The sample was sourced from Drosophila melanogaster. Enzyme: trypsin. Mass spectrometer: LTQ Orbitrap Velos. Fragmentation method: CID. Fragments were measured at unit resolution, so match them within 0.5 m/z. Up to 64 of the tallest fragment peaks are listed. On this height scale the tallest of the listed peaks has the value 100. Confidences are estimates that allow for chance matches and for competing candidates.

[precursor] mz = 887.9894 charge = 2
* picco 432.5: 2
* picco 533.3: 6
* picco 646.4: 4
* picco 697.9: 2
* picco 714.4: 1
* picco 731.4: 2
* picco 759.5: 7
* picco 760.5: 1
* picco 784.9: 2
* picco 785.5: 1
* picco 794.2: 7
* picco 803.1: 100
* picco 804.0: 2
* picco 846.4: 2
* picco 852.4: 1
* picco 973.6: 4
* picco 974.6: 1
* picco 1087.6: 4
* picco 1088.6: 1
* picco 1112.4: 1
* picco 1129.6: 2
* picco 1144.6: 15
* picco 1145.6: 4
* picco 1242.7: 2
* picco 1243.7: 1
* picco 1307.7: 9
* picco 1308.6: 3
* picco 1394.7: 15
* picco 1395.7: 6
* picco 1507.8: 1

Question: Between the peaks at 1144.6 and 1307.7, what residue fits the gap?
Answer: The two peaks differ by 163.1; this matches tyrosine (Y), residue mass 163.1.

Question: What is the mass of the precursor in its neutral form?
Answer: Taking the proton mass 1.00728 off the m/z and then multiplying by 2 gives 1773.964 Da.

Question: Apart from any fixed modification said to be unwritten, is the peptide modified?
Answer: Modifications to report: none.

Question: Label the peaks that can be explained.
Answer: 533.3 (y5), 646.4 (y6), 759.5 (y7), 760.5 (y7 isotope), 803.1 (y15 2+), 973.6 (y9), 974.6 (y9 isotope), 1087.6 (y10), 1088.6 (y10 isotope), 1129.6 (b11), 1144.6 (y11), 1145.6 (y11 isotope), 1242.7 (b12), 1243.7 (b12 isotope), 1307.7 (y12), 1308.6 (y12 isotope), 1394.7 (y13), 1395.7 (y13 isotope)

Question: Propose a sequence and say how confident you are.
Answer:
#1 GIPISYGNVDLLTTGVR - 99%

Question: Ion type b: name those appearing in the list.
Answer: b11 and b12.